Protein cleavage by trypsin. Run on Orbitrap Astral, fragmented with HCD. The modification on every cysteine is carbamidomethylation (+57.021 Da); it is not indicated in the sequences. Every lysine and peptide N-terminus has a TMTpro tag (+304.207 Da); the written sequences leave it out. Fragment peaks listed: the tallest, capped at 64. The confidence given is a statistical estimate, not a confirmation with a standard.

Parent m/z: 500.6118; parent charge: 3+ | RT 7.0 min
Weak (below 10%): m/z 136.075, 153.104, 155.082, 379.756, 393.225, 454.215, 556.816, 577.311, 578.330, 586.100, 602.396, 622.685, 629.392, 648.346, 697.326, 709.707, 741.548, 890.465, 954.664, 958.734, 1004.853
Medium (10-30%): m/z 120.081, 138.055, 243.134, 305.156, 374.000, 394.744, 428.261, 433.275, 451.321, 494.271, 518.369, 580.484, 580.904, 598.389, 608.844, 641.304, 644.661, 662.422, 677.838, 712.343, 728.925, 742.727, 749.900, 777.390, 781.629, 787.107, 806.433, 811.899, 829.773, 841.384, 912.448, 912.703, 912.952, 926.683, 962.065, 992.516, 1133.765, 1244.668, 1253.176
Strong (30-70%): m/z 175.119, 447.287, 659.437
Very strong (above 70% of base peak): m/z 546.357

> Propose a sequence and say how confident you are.
- AAVLEAM(ox)TAFR, high

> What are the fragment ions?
{"120.081": "immonium F", "175.119": "y1", "305.156": "y2-NH3", "393.225": "y3", "447.287": "b2", "494.271": "y4", "518.369": "a3", "546.357": "b3", "577.311": "y5-CH4SO", "641.304": "y5", "648.346": "y6-CH4SO", "659.437": "b4", "712.343": "y6", "777.390": "y7-CH4SO", "841.384": "y7", "890.465": "y8-CH4SO"}